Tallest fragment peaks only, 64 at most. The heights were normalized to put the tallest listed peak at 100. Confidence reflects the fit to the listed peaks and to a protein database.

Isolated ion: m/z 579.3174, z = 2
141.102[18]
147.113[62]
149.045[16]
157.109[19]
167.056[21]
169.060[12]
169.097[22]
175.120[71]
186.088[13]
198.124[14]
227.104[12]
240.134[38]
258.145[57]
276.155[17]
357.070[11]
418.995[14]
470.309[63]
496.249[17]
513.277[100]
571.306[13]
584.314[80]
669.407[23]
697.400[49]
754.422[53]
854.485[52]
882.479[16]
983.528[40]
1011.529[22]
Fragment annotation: 147.113 = y1 +K, 276.155 = y2 +E, 513.277 = b4, 584.314 = b5 +A, 697.400 = b6 +L, 754.422 = b7 +G, 882.479 = b8 +Q, 1011.529 = b9 +E, 258.145 = y2-H2O, 496.249 = b4-NH3, 669.407 = a6, 854.485 = a8, 983.528 = a9, 186.088 = internal GQ
Best match: RQLDALGQEK (0.99)
Modified residues: none
Chemical formula: C48H84N16O17
Error: +0.2 ppm
Bonds covered: 6 of 9
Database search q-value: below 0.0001
Precursor neutral mass: 1156.620 Da
Order taken from the database: R1-D4

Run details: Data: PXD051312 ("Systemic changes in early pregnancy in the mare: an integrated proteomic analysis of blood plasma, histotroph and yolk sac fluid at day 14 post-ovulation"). Sample organism: Equus caballus. Enzyme used for proteolysis: trypsin. The experiment used HCD for fragmentation.